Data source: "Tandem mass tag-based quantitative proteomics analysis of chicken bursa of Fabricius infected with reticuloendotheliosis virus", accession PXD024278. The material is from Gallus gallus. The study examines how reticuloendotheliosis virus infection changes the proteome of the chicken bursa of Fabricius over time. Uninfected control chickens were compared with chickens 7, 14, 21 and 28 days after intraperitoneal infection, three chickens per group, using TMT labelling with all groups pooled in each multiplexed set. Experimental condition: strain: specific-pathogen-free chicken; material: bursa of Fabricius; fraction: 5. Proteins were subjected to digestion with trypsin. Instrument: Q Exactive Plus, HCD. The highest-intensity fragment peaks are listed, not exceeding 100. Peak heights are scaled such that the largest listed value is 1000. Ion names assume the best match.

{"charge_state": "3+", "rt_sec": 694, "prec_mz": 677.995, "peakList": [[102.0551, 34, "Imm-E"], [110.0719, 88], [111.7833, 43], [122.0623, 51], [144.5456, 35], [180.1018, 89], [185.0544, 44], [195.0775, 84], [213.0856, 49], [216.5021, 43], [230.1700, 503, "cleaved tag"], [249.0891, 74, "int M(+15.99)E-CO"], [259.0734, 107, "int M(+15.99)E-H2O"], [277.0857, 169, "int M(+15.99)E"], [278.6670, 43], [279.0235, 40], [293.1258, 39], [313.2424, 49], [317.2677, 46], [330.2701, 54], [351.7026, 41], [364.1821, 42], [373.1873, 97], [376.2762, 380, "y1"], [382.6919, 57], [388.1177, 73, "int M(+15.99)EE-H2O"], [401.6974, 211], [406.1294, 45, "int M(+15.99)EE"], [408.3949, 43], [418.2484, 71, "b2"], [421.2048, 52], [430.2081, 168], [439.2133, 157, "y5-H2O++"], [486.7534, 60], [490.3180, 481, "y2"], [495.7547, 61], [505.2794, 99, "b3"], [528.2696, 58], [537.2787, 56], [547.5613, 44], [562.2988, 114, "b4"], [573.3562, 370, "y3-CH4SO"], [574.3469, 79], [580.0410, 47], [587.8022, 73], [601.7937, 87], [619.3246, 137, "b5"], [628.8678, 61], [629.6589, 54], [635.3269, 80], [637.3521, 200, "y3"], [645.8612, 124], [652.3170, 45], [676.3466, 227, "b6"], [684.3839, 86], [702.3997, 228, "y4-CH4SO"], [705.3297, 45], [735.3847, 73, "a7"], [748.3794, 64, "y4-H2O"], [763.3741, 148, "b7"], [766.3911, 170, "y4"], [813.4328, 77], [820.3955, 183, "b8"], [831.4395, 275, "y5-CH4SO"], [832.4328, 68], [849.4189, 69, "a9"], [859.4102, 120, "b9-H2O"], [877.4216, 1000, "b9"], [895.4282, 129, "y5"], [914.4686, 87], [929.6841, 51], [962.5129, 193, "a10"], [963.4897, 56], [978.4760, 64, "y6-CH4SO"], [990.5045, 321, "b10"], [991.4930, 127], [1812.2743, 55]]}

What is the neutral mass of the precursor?
With 1.00728 as the proton mass, (m/z − 1.00728) × 3 = 2030.963 Da.

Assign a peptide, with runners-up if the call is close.
(+229.16)-TSSGGGSGGLM(+15.99)EEM(+15.99)NK(+229.16) (confidence 99%)

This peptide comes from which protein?
Ena/VASP-like protein (EVL, A0A8V0Z381), residues 259 to 274 (not unique: other genes encoding it, 1).

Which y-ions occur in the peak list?
y1, y2, y3, y4 and y5.